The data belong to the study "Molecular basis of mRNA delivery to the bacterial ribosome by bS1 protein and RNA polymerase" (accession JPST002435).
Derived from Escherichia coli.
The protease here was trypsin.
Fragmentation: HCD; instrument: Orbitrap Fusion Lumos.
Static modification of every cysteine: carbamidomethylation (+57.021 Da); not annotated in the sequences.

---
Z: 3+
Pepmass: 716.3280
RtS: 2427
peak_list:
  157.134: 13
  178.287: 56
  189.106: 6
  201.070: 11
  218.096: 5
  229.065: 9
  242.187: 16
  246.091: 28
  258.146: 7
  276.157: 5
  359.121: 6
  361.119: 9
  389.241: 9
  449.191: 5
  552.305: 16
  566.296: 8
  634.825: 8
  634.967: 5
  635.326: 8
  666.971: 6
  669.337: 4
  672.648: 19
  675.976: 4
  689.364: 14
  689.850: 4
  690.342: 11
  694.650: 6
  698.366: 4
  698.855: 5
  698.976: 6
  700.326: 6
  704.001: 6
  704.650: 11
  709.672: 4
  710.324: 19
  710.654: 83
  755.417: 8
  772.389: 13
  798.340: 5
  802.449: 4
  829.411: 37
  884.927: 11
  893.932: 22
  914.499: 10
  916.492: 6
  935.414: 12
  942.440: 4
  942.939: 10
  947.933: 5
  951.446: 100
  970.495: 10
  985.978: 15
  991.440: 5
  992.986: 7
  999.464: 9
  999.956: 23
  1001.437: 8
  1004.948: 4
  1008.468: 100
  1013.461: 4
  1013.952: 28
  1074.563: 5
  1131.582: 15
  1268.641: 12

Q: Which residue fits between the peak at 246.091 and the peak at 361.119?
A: The spacing comes out at 115.028. That corresponds to aspartate (D), residue mass 115.027.

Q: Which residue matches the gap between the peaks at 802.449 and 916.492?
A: The difference is 114.043, which corresponds to asparagine (N), residue mass 114.043.

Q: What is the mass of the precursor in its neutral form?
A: Mass (neutral) 2145.962 Da, computed as (m/z − 1.00728) × 3.

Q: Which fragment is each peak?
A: 276.16 [y2] | 389.24 [y3] | 552.31 [y4] | 689.36 [y5] | 802.45 [y6] | 916.49 [y7] | 1074.56 [y9] | 1131.58 [y10] | 566.30 [y10++] | 1268.64 [y11] | 634.83 [y11++] | 698.86 [y12++] | 772.39 [y13++] | 829.41 [y14++] | 893.93 [y15++] | 951.45 [y16++] | 1008.47 [y17++] | 672.65 [y17+++] | 246.09 [b2] | 361.12 [b3] | 798.34 [b14++] | 258.15 [y2-H2O] | 689.85 [y12-H2O++] | 690.34 [y12-NH3++] | 884.93 [y15-H2O++] | 942.44 [y16-H2O++] | 942.94 [y16-NH3++] | 999.46 [y17-H2O++] | 999.96 [y17-NH3++] | 229.07 [b2-NH3] | 218.10 [a2] | 710.32 [parent-H2O+++] | 710.65 [parent-NH3+++] | 359.12 [int. NDE] | 635.33 [y11++ iso1]

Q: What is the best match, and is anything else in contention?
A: MNDENFQHGGTNIHYLEK
Certainty: 99%